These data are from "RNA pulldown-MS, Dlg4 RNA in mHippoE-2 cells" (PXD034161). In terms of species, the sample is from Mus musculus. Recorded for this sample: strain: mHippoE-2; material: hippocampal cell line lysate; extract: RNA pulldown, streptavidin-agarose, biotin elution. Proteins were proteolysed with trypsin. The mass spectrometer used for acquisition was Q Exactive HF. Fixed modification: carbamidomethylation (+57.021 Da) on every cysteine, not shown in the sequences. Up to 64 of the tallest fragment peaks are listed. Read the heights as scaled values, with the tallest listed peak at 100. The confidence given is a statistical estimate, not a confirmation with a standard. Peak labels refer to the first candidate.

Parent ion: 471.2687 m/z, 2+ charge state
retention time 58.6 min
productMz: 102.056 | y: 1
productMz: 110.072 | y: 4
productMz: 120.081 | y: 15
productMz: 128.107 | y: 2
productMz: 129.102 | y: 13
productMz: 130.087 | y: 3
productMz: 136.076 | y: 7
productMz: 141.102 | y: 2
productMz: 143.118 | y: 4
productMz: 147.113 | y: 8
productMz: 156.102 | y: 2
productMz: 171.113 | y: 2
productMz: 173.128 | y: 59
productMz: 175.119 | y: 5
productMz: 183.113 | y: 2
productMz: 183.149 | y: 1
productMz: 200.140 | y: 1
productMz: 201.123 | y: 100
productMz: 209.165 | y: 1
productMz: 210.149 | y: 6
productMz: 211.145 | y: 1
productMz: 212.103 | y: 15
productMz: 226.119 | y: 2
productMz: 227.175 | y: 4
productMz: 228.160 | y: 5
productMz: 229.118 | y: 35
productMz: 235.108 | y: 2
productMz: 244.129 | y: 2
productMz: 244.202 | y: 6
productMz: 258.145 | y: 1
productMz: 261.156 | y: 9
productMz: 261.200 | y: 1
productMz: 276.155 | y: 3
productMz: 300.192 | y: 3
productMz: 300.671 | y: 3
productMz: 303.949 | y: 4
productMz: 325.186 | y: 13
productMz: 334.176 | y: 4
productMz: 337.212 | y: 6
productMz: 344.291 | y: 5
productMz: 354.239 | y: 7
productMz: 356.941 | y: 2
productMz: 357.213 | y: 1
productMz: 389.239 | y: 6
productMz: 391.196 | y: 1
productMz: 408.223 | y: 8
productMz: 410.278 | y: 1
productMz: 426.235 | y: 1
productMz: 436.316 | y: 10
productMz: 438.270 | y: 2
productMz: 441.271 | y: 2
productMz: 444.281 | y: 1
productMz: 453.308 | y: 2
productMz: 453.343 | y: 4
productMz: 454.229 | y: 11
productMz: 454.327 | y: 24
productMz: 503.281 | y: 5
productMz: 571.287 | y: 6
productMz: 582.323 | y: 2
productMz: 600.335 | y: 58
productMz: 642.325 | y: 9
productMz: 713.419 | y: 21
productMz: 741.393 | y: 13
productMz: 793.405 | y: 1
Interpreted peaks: 147.113 (y1+); 276.155 (y2+); 389.239 (y3+); 503.281 (y4+); 600.335 (y5+); 300.671 (y5++); 713.419 (y6+); 357.213 (y6++); 229.118 (b2+); 129.102 (y1-H2O+); 130.087 (y1-NH3+); 258.145 (y2-H2O+); 582.323 (y5-H2O+); 201.123 (a2+); 183.149 (internal IP-CO); 211.145 (internal IP); 212.103 (internal PN); 227.175 (internal II); 325.186 (internal IPN); 438.270 (internal IIPN); 454.229 (internal PNIE); 102.056 (Imm-E)
Suggested sequence: DIIPNIEK
Probability correct: 0.99
Mods: none | Molecular formula: C42H72N10O14 | Theoretical neutral mass: 940.5229 Da | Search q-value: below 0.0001 | From protein: Small ribosomal subunit protein uS15m (Mrps15, Q9DC71) | Taxon: Mus musculus
Likely also present: SIVAYFNK (2+), giving 261.156 (y2+); 300.192 (b3+); 408.223 (y3+); 571.287 (y4+); 642.325 (y5+); 741.393 (y6+)